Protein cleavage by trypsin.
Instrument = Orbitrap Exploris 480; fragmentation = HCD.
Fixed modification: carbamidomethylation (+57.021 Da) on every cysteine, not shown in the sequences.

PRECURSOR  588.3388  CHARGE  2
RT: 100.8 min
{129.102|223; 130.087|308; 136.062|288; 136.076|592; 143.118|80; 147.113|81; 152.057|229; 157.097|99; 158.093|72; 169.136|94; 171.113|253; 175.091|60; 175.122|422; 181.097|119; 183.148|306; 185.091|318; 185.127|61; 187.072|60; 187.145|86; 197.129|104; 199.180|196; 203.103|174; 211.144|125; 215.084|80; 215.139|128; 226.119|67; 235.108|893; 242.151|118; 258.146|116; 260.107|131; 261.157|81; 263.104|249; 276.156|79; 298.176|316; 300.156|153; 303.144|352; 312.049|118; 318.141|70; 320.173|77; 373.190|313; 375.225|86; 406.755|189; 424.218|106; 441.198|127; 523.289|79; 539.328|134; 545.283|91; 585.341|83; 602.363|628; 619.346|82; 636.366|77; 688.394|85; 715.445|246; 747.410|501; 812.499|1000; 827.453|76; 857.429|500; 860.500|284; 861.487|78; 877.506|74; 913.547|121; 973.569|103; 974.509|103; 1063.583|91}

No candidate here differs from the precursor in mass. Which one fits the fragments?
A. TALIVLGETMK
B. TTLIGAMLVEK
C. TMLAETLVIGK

Option B: TTLIGAMLVEK. Series b and y, matched ions: 1 for A, 8 for B and 1 for C.

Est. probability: 99%
Fragment annotation: 747.410 is y7, 185.091 is b2-H2O, 298.176 is b3-H2O, 373.190 is int(IGAM), 130.087 is y1-NH3, 860.500 is y8, 129.102 is y1-H2O, 203.103 is b2, 539.328 is b6-H2O, 260.107 is int(GAM), 242.151 is int(IGA), 258.146 is y2-H2O, 973.569 is y9, 375.225 is y3, 619.346 is y5, 147.113 is y1, 276.156 is y2
Another precursor seems to contribute: DFTPISQLVR, 2+, precursor 588.32. Ions: 263.104 is b2, 602.363 is y5, 715.445 is y6, 812.499 is y7, 913.547 is y8